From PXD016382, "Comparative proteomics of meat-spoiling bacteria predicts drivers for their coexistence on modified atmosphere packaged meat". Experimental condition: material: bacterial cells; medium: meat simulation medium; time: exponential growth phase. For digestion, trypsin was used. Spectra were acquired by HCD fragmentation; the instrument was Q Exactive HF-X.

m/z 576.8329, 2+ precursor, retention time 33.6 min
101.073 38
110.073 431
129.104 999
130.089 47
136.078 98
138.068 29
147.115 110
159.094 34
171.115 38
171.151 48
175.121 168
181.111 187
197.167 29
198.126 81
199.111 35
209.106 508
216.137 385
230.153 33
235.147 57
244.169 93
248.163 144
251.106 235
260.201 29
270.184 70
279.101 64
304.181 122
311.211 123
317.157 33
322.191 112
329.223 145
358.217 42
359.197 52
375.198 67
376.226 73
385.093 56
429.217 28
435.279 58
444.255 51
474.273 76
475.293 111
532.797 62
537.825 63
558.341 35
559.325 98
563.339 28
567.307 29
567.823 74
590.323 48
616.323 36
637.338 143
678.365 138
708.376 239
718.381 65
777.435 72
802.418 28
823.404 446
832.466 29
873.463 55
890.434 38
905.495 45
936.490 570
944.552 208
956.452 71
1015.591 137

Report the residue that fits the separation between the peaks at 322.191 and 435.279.
Here the gap is 113.088, a match for leucine or isoleucine (L/I) with its residue mass of 113.084.

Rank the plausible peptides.
HALLQDVQTK, 0.99

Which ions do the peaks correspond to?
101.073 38 Q immonium
110.073 431 H immonium
129.104 999 y1-H2O
130.089 47 y1-NH3
136.078 98 unassigned
138.068 29 unassigned
147.115 110 y1
159.094 34 unassigned
171.115 38 unassigned
171.151 48 unassigned
175.121 168 unassigned
181.111 187 a2
197.167 29 unassigned
198.126 81 unassigned
199.111 35 unassigned
209.106 508 b2
216.137 385 unassigned
230.153 33 y2-H2O
235.147 57 unassigned
244.169 93 unassigned
248.163 144 y2
251.106 235 unassigned
260.201 29 unassigned
270.184 70 unassigned
279.101 64 unassigned
304.181 122 b3-H2O
311.211 123 unassigned
317.157 33 unassigned
322.191 112 b3
329.223 145 unassigned
358.217 42 y3-H2O
359.197 52 y3-NH3
375.198 67 unassigned
376.226 73 y3
385.093 56 unassigned
429.217 28 unassigned
435.279 58 b4
444.255 51 unassigned
474.273 76 unassigned
475.293 111 y4
532.797 62 unassigned
537.825 63 unassigned
558.341 35 unassigned
559.325 98 unassigned
563.339 28 b5
567.307 29 unassigned
567.823 74 precursor-H2O(2+)
590.323 48 y5
616.323 36 unassigned
637.338 143 unassigned
678.365 138 b6
708.376 239 unassigned
718.381 65 y6
777.435 72 b7
802.418 28 unassigned
823.404 446 unassigned
832.466 29 unassigned
873.463 55 unassigned
890.434 38 unassigned
905.495 45 b8
936.490 570 unassigned
944.552 208 y8
956.452 71 unassigned
1015.591 137 y9

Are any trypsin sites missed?
There are none.

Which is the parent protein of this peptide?
Exodeoxyribonuclease V subunit gamma (KIJ07_04115, A0ABS7V2L2, Leuconostoc gelidum), residues 16 to 25; it is shared, with other genes numbering 2.

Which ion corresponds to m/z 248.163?
That peak, m/z 248.163, is y2: the last 2 residues (TK), charge 1+.

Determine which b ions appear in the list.
b2, b3, b4, b5, b6, b7 and b8.